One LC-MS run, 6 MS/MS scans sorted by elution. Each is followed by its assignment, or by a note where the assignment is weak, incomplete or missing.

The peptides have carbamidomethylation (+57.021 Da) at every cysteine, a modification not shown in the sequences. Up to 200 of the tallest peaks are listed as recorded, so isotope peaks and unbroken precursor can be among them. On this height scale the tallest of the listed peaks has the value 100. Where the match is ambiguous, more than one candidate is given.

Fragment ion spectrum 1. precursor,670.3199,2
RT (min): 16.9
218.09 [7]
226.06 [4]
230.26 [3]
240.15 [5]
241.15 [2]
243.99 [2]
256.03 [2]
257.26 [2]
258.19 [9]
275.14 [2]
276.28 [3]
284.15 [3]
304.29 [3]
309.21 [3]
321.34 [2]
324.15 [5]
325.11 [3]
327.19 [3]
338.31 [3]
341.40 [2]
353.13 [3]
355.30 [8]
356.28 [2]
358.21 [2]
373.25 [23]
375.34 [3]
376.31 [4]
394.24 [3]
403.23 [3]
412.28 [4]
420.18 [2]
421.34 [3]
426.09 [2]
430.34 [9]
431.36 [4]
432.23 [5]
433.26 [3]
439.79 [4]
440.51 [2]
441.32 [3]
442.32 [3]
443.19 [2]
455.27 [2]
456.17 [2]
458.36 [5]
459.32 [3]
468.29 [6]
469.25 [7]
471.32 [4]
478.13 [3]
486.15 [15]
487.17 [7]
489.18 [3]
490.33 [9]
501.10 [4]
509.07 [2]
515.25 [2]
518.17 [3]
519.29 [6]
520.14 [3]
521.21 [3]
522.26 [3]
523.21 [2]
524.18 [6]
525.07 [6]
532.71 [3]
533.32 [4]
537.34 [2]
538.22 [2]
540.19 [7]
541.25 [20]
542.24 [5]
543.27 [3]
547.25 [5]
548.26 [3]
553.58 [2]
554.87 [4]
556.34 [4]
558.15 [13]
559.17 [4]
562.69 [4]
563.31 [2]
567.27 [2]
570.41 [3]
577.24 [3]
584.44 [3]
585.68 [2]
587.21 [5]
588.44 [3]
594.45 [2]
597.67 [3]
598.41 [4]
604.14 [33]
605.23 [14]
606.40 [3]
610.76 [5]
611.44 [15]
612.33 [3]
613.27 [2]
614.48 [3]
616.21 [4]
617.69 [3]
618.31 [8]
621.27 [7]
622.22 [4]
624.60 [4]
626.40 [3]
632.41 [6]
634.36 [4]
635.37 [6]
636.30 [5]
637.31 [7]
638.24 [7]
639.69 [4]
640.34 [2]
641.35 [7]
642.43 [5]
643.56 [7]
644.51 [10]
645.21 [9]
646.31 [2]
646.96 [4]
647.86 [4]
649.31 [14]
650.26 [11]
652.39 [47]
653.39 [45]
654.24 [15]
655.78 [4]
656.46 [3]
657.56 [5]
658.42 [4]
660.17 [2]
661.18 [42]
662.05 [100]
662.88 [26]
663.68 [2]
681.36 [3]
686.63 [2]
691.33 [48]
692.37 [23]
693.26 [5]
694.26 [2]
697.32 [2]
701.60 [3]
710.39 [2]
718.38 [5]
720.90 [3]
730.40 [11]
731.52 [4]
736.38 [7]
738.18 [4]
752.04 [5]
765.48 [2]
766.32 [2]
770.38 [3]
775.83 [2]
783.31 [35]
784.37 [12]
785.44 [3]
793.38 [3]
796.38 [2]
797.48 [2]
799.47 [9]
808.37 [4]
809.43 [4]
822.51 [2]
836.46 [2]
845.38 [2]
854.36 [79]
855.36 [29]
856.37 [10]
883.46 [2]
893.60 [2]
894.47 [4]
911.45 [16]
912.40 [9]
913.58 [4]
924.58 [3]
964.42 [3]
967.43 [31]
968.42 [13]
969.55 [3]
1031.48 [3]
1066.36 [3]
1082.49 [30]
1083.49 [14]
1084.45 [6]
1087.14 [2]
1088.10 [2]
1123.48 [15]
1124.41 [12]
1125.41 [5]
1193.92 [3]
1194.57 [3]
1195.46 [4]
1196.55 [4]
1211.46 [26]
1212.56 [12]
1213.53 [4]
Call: KEDIYSGGGGGGSR - 99%
Modifications: none
Protein match: Heterogeneous nuclear ribonucleoprotein A0 (HNRNPA0, Q13151)
Measured neutral mass: 1338.625 Da
Order not fixed by the main ion series: G11-R14
Annotated peaks: 240.15 b(2)-H2O | 258.19 b(2) | 373.25 b(3) | 469.25 b(4)-NH3 | 486.15 b(4) | 490.33 y(6) | 547.25 y(7) | 548.26 y(7) 13C | 604.14 y(8) | 605.23 y(8) 13C | 621.27 a(5) | 649.31 b(5) | 661.18 prec-H2O²⁺ | 691.33 y(9) | 692.37 y(9) 13C | 736.38 b(6) | 793.38 b(7) | 854.36 y(10) | 855.36 y(10) 13C | 964.42 b(10) | 967.43 y(11) | 968.42 y(11) 13C | 1082.49 y(12) | 1083.49 y(12) 13C | 1211.46 y(13) | 1212.56 y(13) 13C

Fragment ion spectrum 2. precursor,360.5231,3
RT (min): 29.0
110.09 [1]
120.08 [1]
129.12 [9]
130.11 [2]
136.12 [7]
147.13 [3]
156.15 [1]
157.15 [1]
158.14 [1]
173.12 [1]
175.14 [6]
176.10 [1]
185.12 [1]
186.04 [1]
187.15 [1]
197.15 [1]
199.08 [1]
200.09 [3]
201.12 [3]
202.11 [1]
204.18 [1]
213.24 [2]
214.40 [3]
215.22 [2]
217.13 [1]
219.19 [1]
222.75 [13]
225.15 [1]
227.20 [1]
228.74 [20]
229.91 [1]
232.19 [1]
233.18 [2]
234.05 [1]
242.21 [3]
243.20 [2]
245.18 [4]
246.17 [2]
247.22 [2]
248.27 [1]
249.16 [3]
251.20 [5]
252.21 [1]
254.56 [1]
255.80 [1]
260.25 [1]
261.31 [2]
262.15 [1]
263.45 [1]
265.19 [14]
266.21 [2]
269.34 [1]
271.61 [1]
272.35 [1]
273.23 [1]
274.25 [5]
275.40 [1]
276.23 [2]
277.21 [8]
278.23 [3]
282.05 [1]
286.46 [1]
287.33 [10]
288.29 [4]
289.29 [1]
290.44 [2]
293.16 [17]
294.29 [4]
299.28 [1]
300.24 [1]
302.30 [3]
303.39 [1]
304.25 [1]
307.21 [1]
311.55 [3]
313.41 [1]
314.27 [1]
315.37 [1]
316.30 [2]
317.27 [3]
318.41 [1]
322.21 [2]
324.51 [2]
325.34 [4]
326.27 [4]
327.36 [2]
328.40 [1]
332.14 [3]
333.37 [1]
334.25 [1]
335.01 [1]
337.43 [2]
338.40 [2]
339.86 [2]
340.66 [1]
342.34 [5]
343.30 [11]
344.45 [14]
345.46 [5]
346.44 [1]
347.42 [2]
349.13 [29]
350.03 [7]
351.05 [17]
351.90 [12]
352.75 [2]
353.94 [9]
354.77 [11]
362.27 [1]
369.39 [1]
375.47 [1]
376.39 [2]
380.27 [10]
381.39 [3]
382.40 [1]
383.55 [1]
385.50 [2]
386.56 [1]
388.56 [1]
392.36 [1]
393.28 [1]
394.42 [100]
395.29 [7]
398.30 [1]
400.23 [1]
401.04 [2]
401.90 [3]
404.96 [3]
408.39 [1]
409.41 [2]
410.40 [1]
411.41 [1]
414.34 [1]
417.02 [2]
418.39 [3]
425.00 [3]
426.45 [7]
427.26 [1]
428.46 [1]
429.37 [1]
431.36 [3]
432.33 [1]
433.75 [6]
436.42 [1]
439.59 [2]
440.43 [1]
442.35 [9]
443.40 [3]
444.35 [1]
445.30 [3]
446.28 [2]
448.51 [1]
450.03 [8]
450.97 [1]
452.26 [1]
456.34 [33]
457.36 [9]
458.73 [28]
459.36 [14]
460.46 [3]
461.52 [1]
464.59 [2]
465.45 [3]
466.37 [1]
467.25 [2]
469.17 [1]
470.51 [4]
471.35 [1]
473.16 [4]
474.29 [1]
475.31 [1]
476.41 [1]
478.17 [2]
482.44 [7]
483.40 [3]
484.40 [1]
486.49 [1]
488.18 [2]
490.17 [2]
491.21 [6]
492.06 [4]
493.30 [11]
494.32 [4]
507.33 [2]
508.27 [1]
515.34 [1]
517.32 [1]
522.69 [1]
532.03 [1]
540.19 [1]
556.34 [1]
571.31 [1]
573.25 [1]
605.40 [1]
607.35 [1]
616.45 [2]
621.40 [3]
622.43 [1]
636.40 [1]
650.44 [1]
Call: YEVDELRR - 99%
Modifications: none
Protein match: Probable ATP-dependent RNA helicase DDX17 (DDX17, Q92841)
Measured neutral mass: 1078.547 Da
Order not fixed by the main ion series: V3-D4, L6-R7
Annotated peaks: 175.14 y(1) | 222.75 y(3)²⁺ | 265.19 a(2) | 287.33 y(4)²⁺ | 293.16 b(2) | 354.77 prec-H2O³⁺ | 394.42 y(6)²⁺ | 458.73 y(7)²⁺

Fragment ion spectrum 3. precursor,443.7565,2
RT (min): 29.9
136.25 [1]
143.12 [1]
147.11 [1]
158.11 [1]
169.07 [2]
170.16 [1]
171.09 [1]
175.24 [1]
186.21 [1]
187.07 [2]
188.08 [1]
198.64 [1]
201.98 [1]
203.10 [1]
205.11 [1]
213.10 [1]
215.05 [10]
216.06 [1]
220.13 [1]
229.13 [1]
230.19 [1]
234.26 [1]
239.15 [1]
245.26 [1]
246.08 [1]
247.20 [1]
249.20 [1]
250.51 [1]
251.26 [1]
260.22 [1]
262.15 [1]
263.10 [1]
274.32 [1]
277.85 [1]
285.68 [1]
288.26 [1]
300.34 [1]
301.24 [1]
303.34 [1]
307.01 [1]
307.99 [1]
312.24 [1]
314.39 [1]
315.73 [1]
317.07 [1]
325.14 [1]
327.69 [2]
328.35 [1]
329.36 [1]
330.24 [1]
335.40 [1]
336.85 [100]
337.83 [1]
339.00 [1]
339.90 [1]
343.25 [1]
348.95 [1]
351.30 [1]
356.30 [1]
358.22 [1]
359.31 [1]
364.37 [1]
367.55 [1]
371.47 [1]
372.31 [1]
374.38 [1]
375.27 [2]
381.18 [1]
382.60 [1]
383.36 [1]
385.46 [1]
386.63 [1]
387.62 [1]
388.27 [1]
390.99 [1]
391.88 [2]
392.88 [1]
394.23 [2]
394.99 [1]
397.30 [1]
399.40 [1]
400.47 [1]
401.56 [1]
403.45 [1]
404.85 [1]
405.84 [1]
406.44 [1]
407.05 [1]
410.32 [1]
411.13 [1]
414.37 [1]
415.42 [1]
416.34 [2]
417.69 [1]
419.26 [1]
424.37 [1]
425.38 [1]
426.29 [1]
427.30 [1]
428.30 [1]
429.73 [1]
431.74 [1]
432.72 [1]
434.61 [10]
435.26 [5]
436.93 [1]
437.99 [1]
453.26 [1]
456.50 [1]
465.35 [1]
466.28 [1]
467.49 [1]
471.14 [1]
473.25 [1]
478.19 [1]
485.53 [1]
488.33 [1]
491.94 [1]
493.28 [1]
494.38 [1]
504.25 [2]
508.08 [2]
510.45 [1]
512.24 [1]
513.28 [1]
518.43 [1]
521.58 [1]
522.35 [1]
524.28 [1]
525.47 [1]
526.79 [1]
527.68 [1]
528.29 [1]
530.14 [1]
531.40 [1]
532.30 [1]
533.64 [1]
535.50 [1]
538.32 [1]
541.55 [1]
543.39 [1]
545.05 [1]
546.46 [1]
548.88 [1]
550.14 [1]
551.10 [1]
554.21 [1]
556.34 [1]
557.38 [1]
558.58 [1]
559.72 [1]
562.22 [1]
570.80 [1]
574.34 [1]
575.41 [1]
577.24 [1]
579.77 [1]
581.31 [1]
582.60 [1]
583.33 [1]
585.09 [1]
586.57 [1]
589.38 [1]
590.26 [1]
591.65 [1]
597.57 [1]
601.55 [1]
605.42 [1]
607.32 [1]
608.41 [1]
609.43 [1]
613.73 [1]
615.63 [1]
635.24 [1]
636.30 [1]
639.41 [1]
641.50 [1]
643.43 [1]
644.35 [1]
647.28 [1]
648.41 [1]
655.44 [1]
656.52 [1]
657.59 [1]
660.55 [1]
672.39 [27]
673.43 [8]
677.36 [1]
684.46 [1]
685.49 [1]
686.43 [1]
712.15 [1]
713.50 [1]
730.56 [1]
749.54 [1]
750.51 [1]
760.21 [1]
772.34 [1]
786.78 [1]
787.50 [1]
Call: VDPSLTVR - 70%
Measured neutral mass: 885.498 Da
Annotated peaks: 187.07 a(2) | 215.05 b(2) | 327.69 y(6)-H2O²⁺ | 336.85 y(6)²⁺ | 434.61 prec-H2O²⁺ | 672.39 y(6) | 673.43 y(6) 13C

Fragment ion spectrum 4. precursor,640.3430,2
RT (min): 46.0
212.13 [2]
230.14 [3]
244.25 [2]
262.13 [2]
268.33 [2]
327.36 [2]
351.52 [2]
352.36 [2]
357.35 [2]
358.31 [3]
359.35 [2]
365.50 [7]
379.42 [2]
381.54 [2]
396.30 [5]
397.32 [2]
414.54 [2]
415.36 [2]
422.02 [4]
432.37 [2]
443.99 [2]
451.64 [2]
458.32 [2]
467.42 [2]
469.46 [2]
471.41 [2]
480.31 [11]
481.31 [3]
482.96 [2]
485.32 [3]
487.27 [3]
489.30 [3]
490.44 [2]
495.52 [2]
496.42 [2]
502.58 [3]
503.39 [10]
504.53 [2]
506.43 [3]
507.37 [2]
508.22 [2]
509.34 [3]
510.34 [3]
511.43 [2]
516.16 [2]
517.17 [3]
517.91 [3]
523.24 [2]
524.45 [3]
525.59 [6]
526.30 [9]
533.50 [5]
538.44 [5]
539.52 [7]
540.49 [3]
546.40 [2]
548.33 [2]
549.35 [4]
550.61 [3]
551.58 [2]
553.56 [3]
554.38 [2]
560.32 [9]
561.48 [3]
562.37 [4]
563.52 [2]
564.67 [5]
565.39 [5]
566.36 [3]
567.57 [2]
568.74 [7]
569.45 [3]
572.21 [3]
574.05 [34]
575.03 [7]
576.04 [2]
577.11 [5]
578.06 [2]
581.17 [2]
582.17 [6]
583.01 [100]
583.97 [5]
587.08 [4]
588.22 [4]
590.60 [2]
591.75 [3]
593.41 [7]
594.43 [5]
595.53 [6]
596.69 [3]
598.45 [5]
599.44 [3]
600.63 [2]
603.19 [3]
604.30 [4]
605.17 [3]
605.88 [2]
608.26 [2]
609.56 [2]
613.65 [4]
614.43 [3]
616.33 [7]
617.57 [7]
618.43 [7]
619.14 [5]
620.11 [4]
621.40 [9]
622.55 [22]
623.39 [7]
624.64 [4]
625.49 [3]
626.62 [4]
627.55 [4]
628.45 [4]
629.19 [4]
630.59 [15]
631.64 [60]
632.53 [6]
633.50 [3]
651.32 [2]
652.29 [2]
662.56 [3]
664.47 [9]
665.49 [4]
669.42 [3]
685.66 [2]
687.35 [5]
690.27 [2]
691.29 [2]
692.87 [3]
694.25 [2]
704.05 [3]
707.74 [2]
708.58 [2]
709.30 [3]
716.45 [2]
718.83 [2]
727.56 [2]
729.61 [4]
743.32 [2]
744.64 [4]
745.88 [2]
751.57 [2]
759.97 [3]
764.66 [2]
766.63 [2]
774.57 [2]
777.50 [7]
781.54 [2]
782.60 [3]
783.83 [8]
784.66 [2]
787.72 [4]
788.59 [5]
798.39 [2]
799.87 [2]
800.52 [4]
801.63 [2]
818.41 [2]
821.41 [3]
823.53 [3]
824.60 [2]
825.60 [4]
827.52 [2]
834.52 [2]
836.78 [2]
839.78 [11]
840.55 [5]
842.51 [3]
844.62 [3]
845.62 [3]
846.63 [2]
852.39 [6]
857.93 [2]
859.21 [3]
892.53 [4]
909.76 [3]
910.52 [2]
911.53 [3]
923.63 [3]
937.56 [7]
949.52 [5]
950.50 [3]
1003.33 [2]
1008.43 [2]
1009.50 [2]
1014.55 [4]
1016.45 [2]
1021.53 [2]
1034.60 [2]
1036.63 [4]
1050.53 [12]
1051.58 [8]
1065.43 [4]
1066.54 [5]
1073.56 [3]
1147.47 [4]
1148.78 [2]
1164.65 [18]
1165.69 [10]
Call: VGSSGDIALHINP - 99%
Modifications: none
Protein match: Galectin-4 (LGALS4, P56470)
Measured neutral mass: 1278.671 Da
Order not fixed by the main ion series: V1-S3
Annotated peaks: 230.14 y(2) | 480.31 y(4) | 481.31 y(4) 13C | 503.39 b(6) | 504.53 b(6) 13C | 574.05 b(12)-H2O²⁺ | 583.01 b(12)²⁺ | 593.41 y(5) | 616.33 b(7) | 631.64 prec-H2O²⁺ | 664.47 y(6) | 665.49 y(6) 13C | 687.35 b(8) | 777.50 y(7) | 800.52 b(9) | 801.63 b(9) 13C | 892.53 y(8) | 937.56 b(10) | 949.52 y(9) | 950.50 y(9) 13C | 1036.63 y(10) | 1050.53 b(11) | 1051.58 b(11) 13C | 1164.65 b(12) | 1165.69 b(12) 13C

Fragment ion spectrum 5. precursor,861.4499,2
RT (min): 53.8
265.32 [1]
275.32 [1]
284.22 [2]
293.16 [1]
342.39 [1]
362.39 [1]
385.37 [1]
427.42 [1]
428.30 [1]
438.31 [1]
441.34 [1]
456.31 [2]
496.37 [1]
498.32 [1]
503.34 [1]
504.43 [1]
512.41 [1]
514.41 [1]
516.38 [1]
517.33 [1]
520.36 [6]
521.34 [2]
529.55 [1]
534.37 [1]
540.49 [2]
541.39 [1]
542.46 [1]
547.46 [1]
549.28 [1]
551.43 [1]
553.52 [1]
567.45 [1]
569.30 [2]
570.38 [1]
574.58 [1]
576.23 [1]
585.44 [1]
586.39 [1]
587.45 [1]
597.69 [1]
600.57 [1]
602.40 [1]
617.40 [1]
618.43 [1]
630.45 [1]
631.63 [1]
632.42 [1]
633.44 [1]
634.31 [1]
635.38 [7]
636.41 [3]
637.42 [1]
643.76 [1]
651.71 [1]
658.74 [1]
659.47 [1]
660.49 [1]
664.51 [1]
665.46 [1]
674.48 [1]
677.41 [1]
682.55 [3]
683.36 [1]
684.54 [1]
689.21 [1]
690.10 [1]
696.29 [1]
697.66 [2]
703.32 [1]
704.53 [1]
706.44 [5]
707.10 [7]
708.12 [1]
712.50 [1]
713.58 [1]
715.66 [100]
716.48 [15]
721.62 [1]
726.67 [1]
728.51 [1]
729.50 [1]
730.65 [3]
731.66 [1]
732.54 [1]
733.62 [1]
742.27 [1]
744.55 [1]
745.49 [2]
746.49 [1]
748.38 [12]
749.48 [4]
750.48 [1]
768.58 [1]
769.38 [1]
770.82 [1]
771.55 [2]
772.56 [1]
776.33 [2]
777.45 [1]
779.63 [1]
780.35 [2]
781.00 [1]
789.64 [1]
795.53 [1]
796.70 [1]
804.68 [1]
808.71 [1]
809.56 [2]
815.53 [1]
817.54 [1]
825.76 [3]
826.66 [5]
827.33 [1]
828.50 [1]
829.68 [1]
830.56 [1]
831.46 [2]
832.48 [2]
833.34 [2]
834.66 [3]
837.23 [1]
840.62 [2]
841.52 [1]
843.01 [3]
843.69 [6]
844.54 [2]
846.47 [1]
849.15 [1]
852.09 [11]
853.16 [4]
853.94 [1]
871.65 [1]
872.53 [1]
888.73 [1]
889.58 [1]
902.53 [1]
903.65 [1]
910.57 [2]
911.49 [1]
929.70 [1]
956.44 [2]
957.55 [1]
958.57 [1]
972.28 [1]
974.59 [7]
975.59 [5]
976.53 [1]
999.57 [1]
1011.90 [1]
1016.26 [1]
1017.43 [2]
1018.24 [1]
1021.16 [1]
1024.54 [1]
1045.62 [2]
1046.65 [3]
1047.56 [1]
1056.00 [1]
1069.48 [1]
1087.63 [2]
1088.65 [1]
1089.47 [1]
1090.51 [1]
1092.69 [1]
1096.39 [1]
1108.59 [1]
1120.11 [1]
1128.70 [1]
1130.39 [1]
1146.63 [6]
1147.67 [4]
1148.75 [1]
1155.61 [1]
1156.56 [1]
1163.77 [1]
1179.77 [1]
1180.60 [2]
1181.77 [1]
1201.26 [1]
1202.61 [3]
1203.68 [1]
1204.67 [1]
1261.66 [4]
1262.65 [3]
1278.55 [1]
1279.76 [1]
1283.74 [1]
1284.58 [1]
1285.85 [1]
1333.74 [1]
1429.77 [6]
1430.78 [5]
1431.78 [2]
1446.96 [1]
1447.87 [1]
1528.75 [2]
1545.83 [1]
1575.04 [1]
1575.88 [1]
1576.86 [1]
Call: YEPADTALLLDNMKK - 99%
Modifications: none
Protein match: Anterior gradient protein 2 homolog (AGR2, O95994)
Measured neutral mass: 1720.885 Da
Order not fixed by the main ion series: Y1-E2, P3-A4, A7-L9, N12-K15
Annotated peaks: 520.36 y(4) | 521.34 y(4) 13C | 635.38 y(5) | 636.41 y(5) 13C | 706.44 y(13)-H2O²⁺ | 715.66 y(13)²⁺ | 748.38 y(6) | 749.48 y(6) 13C | 852.09 prec-H2O²⁺ | 956.44 b(9)-H2O | 957.55 b(9)-H2O 13C | 1045.62 y(9) | 1087.63 b(10) | 1088.65 b(10) 13C | 1146.63 y(10) | 1147.67 y(10) 13C | 1202.61 b(11) | 1203.68 b(11) 13C | 1261.66 y(11) | 1262.65 y(11) 13C

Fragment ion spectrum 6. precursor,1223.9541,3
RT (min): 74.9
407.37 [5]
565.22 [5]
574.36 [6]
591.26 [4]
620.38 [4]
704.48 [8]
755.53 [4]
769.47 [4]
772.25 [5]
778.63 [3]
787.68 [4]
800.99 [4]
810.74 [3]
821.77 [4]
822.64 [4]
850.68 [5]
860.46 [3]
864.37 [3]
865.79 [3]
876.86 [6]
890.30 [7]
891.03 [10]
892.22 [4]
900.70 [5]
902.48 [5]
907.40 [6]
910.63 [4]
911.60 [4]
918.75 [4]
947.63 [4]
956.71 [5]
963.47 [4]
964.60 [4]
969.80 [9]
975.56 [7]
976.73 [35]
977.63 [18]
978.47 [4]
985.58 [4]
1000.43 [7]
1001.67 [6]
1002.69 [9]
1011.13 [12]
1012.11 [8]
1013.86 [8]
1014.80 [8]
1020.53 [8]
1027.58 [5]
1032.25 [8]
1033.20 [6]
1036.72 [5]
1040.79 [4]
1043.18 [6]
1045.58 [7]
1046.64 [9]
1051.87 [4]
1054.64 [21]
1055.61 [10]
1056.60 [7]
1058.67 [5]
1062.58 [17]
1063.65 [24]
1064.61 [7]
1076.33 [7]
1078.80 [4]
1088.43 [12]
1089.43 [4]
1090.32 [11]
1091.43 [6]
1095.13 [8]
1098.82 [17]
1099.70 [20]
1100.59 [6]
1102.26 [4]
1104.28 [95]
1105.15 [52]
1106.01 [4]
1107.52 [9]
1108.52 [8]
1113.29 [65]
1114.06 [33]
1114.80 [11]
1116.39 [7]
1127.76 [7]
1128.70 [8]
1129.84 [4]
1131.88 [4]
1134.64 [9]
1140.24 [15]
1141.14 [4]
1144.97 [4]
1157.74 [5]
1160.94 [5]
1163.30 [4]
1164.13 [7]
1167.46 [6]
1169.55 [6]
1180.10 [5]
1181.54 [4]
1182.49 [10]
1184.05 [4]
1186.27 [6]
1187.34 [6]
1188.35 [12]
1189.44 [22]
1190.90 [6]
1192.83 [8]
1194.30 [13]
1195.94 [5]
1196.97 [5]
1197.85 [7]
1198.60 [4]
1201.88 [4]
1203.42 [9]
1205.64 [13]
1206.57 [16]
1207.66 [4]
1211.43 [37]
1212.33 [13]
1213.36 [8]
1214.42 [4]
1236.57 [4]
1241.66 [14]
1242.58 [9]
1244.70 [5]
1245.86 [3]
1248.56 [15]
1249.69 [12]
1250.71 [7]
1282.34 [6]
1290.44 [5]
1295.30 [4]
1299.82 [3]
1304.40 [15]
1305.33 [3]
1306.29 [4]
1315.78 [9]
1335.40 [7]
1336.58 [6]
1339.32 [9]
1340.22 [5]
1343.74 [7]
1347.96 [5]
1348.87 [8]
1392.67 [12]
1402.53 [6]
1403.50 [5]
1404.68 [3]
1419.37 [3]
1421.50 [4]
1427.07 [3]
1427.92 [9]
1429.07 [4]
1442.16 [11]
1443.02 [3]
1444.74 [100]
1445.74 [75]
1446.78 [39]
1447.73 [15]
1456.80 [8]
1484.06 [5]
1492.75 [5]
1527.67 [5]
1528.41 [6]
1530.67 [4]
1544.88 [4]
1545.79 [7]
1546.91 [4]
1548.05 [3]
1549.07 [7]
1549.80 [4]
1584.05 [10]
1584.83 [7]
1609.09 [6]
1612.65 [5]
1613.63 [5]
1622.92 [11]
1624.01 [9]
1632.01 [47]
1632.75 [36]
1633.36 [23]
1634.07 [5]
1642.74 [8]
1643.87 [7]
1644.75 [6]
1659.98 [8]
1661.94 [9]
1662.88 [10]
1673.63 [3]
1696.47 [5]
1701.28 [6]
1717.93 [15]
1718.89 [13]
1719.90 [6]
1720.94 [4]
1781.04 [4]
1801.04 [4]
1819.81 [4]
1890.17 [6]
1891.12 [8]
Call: LGVHPLSCHGWVLGEHGDSSVPVWSGMNVAGVSLK with an M+1 precursor - 50%
Measured neutral mass: 3668.840 Da (M+1 peak)
Annotated peaks: 407.37 b(4) | 574.36 y(6) | 704.48 b(7) | 864.37 b(8) | 975.56 y(10) | 976.73 b(18)²⁺ | 1011.13 b(19)-H2O²⁺ | 1054.64 b(20)-H2O²⁺ | 1062.58 y(11) | 1063.65 b(20)²⁺ | 1088.43 y(31)³⁺ | 1104.28 b(21)-H2O²⁺ | 1107.52 y(22)²⁺ | 1113.29 b(21)²⁺ | 1211.43 b(23)²⁺ | 1244.70 b(11) | 1245.86 b(11) 13C | 1248.56 y(12) | 1249.69 y(12) 13C | 1304.40 b(24)²⁺ | 1343.74 b(12) | 1442.16 b(27)²⁺ | 1444.74 y(14) | 1445.74 y(14) 13C | 1456.80 b(13) | 1584.05 b(30)²⁺ | 1622.92 y(31)-H2O²⁺ | 1632.01 y(31)²⁺ | 1642.74 b(15) | 1643.87 b(15) 13C | 1661.94 b(32)²⁺ | 1717.93 y(17) | 1718.89 y(17) 13C

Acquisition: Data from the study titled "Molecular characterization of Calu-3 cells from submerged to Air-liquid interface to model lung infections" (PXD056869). This sample is of Homo sapiens origin. Sample details: strain: Calu-3; material: lung epithelial cells. Cleaved with trypsin. Which instrument and fragmentation? LTQ Orbitrap Velos and CID. Fragment tolerance: 0.5 m/z.